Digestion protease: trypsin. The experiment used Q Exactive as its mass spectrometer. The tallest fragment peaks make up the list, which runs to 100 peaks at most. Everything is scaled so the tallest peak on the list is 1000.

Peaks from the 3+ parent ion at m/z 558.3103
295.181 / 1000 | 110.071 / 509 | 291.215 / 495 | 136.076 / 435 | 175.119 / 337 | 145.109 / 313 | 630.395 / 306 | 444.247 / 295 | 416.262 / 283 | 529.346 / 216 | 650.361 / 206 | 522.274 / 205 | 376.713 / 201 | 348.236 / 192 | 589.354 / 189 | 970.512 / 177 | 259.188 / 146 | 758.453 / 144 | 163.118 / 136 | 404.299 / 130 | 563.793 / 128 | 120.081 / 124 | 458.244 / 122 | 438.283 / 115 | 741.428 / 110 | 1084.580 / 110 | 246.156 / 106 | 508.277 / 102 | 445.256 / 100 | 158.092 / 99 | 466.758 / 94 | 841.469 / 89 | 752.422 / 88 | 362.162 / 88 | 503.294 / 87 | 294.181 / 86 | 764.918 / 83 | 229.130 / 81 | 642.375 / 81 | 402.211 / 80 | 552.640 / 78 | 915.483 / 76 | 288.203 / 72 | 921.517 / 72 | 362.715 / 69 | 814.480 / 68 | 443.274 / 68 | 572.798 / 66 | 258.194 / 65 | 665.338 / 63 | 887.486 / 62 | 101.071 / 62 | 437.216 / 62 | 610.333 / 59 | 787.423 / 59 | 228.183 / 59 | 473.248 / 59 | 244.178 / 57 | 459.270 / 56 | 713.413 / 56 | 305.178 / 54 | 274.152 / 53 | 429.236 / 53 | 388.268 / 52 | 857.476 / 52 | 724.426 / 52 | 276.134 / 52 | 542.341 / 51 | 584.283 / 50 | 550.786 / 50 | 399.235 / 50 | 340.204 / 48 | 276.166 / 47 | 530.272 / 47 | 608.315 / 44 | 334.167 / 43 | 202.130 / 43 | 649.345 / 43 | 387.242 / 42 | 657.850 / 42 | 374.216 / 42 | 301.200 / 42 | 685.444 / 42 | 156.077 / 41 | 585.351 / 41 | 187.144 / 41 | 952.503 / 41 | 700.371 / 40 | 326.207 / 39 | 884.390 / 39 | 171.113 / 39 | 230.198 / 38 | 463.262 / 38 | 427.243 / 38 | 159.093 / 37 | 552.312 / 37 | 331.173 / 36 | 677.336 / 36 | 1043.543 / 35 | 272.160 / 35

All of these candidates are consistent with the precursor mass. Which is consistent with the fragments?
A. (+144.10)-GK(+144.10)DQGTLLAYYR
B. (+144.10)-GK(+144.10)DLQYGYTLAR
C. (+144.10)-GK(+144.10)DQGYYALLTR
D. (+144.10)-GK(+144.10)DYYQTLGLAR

The answer is D, (+144.10)-GK(+144.10)DYYQTLGLAR. Tally of matched b and y ions: 5 for A, 7 for B, 7 for C and 19 for D.

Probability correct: 0.99
Fragment matches:
101.071 → immonium Q
136.076 → immonium Y
145.109 → intact tag
158.092 → y1-NH3
171.113 → internal LG
175.119 → y1
202.130 → b1
229.130 → y2-NH3
246.156 → y2
272.160 → internal TLG
295.181 → b3²⁺
376.713 → b4²⁺
399.235 → y4-NH3
416.262 → y4
458.244 → b5²⁺
522.274 → b6²⁺
529.346 → y5
552.312 → precursor-H2O³⁺
552.640 → precursor-NH3³⁺
563.793 → b7-H2O²⁺
572.798 → b7²⁺
589.354 → b3
630.395 → y6
657.850 → b9²⁺
724.426 → a4
741.428 → y7-NH3
752.422 → b4
758.453 → y7
887.486 → a5
915.483 → b5
921.517 → y8
1043.543 → b6
1084.580 → y9